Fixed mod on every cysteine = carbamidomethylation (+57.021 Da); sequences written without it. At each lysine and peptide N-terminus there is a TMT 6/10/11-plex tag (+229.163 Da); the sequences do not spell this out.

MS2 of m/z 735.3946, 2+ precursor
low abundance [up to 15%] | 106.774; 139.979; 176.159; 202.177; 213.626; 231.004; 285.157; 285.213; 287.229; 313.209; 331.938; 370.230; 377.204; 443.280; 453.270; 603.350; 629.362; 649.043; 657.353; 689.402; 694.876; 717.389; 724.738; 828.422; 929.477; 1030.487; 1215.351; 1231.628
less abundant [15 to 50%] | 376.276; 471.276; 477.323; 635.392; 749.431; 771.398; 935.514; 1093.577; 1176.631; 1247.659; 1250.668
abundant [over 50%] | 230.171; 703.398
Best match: M[Oxidation]GTWNGTTK [confident, 99%]
Calculated monoisotopic mass: 1468.7750 Da
Precursor mass error: -0.2 ppm
Matched intensity: 64%
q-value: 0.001
Source protein: Tyrosine-protein kinase Yes (YES1, P07947)
Cleavage: one end was not made by the enzyme
Annotated peaks:
m/z 376.276: y_1
m/z 477.323: y_2
m/z 635.392: y_4
m/z 749.431: y_5
m/z 935.514: y_6
m/z 1093.577: y_8
m/z 377.204: b_1
m/z 370.230: b_2-CH4SO
m/z 471.276: b_3-CH4SO
m/z 657.353: b_4-CH4SO
m/z 771.398: b_5-CH4SO
m/z 828.422: b_6-CH4SO
m/z 703.398: precursor-CH4SO²⁺
m/z 230.171: cleaved tag

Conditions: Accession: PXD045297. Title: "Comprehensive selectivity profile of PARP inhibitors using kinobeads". The sample under study is from Homo sapiens. The sample: material: lysate mix of HEK293, K-562, HepG2 cells and placenta; method: kinobeads pull-down, TMT labelled. The protein sample was treated with trypsin for digestion.